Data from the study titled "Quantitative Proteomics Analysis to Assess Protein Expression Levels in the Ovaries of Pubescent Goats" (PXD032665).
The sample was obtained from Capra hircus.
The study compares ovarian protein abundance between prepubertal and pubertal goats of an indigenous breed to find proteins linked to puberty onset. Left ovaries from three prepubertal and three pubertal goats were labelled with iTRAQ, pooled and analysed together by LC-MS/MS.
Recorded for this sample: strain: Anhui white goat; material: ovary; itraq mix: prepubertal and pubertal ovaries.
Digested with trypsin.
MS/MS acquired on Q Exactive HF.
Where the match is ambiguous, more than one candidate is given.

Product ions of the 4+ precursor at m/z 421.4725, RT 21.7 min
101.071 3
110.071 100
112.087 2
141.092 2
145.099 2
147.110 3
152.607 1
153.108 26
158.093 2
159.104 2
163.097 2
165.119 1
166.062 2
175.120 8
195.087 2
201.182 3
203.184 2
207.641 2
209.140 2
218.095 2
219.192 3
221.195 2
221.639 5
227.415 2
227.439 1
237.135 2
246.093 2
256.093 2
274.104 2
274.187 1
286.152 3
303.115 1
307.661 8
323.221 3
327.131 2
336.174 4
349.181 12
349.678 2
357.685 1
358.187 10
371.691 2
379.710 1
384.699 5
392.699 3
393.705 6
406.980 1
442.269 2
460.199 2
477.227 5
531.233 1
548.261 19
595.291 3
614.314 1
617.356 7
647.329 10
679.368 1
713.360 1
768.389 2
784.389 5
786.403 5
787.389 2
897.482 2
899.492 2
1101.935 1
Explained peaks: 101.07 Q immonium | 110.07 H immonium | 112.09 R-NH3 immonium | 158.09 y1-NH3 | 175.12 y1 | 209.14 int(HV-CO) | 218.10 int(AC[Propionamide]-CO) | 221.64 b1++ | 237.14 int(HV) | 246.09 int(AC[Propionamide]) | 256.09 int(GDT-H2O) | 274.10 int(GDT) | 286.15 y2-NH3 | 303.12 int(C[Propionamide]Q) | 307.66 b3++ | 349.18 b4-H2O++ | 358.19 b4++ | 384.70 b5-H2O++ | 392.70 y6++ | 393.71 b5++ | 442.27 b1 | 460.20 y3-NH3 | 477.23 y3 | 531.23 y4-NH3 | 548.26 y4 | 614.31 b3 | 647.33 y5 | 768.39 b5-H2O | 784.39 y6 | 786.40 b5 | 897.48 y7 | 899.49 b6
Candidate: [iTRAQ8plex]-HGDTALHVAC[Propionamide]QR (75%)
Neutral mass: 1681.861 Da